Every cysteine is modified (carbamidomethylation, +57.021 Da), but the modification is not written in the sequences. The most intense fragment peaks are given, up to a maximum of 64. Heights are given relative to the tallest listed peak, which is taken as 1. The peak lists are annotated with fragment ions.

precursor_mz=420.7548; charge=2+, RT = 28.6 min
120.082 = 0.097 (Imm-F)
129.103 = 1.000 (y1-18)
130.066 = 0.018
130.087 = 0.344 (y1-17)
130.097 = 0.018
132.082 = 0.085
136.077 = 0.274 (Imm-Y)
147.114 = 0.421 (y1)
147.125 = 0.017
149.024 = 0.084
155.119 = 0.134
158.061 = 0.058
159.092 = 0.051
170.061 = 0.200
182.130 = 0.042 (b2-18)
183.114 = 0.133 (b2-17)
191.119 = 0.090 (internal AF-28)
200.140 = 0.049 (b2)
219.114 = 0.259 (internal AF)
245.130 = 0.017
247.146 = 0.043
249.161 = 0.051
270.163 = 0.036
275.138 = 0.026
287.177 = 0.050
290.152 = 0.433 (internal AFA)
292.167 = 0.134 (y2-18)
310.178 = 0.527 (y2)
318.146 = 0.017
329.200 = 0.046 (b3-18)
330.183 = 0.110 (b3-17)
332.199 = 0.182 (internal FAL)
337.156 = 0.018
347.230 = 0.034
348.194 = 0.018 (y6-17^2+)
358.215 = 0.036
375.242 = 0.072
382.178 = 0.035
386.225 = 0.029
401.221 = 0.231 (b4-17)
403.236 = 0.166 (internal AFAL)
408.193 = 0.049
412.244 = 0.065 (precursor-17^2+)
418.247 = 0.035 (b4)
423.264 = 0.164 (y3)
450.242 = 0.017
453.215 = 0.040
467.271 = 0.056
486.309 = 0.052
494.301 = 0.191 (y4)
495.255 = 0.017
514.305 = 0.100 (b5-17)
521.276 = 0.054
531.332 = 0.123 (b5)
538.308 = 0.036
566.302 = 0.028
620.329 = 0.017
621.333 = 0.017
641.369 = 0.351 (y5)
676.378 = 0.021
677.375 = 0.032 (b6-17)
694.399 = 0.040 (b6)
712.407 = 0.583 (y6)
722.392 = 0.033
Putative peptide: KAFALYK [99%]
Formula: C42H65N9O9
Theoretical neutral mass: 839.4905 Da
Error: +5.4 ppm
Order taken from the database: none

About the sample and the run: The sample material stems from Homo sapiens. For these spectra the fragmentation method was HCD.